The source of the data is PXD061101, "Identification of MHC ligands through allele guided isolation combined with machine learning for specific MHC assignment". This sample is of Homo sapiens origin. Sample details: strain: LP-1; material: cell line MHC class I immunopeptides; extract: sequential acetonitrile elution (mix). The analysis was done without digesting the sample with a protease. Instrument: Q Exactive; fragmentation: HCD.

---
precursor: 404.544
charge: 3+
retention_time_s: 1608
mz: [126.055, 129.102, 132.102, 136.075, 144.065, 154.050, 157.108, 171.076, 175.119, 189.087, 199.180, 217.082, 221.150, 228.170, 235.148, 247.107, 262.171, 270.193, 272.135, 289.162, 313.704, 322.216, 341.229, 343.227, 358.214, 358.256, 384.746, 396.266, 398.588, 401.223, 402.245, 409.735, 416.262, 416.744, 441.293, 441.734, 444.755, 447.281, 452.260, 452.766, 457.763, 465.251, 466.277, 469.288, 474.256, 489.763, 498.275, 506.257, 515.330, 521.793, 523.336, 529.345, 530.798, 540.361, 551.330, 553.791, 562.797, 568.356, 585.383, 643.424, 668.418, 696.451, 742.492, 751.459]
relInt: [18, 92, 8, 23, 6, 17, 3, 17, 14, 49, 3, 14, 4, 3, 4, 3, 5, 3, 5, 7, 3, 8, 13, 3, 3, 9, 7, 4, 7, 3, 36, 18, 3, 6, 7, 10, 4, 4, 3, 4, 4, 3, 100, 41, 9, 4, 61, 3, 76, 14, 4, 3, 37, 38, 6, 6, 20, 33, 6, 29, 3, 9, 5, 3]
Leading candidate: SEYM[+15.9949]RLRQL - firm, 99%
Modifications: oxidation on M4
Molecular formula: C51H86N16O16S
Share of listed intensity explained: 36%
Bond coverage: 7 of 8
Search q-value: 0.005
Measured neutral mass: 1210.610 Da
Residues the ladder does not order: R7-Q8
Peak identities: y1 132.102 | immonium Y 136.075 | a2 189.087 | b2 217.082 | y5^2+ 343.227 | y6-64^2+ 384.746 | y3 416.262 | y6^2+ 416.744 | y7-64^2+ 466.277 | y7-17^2+ 489.763 | y7^2+ 498.275 | y4 529.345 | y8-64^2+ 530.798 | y8-18^2+ 553.791 | y8^2+ 562.797 | y5-17 668.418
Probable co-eluting peptide: RLAQVKLLNR, 3+, precursor 404.26. Ions: y1 175.119 | b2 270.193 | y2 289.162 | b3 341.229 | y3 402.245 | b4 469.288 | y4 515.330 | b5 568.356 | y5 643.424 | b6 696.451 | y6 742.492